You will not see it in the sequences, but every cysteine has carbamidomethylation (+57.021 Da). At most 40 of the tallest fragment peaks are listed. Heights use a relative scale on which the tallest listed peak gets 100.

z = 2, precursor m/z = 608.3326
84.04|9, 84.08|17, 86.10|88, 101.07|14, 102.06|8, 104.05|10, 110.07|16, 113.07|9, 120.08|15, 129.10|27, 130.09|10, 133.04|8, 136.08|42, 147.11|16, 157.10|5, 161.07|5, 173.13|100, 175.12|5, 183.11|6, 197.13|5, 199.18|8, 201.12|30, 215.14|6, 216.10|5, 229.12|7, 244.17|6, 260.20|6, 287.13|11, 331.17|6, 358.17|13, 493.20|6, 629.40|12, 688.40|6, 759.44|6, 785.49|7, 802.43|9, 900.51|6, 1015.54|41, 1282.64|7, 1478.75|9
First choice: TVDDGVLQQLK
Confidence in the match: 99%
Alternative assignments: none
Elemental formula: C52H90N14O19
Monoisotopic mass: 1214.6507 Da
Explained intensity: 64%
Bonds covered: 6 of 10
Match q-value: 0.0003
From protein: Prominin-like protein (NEMVEDRAFT_v1g209704, A7SBH1)
Protein positions: 399-409
Protein's organism: Nematostella vectensis
Observed mass: 1214.651 Da
Residues whose order the peaks leave open: T1-V2, G5-V6, L7-Q9
Fragment ions:
mz,ion
147.11,y1+ +K
260.20,y2+ +L
629.40,y5+ +LQQ
785.49,y7+ +GV
900.51,y8+ +D
1015.54,y9+ +D
201.12,b2+ +TV
129.10,y1-H2O+
130.09,y1-NH3+
183.11,b2-H2O+
173.13,a2+
157.10,internal GV
84.04,imm. Q-NH3
84.08,imm. K-NH3
86.10,imm. L/I
101.07,imm. Q

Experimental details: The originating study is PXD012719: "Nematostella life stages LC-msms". The sample originates from Nematostella vectensis. Digestion was done with trypsin. MS used: Q Exactive. Charge deconvolution was applied to those fragments whose charge was readable.